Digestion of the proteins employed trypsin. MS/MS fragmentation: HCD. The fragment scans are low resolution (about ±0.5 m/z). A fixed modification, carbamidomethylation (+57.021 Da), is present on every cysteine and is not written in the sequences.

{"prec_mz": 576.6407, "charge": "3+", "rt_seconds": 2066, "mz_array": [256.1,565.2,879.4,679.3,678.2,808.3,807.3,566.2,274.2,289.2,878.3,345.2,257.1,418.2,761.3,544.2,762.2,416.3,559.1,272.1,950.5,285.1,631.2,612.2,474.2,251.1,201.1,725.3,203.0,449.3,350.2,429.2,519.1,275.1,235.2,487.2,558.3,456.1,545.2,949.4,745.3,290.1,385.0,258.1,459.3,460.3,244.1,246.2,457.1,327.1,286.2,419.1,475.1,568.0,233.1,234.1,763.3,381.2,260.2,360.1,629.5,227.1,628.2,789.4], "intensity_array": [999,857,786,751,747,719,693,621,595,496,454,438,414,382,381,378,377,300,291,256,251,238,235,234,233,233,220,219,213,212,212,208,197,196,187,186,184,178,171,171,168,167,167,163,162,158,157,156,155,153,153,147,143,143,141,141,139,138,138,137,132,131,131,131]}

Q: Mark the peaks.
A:
- 808.3: y15^2
- 345.2: y3
- 544.2: y6
- 416.3: y4
- 559.1: y11^2
- 631.2: y7
- 612.2: b5
- 251.1: b2
- 725.3: b6
- 449.3: b4
- 350.2: b3
- 487.2: y5
- 545.2: y6+i
- 745.3: y8
- 244.1: y5^2
- 246.2: y2
- 327.1: y3-18
- 233.1: b2-18

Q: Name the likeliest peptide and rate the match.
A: IHVVYLEENSGAAVAR
Posterior probability: 0.99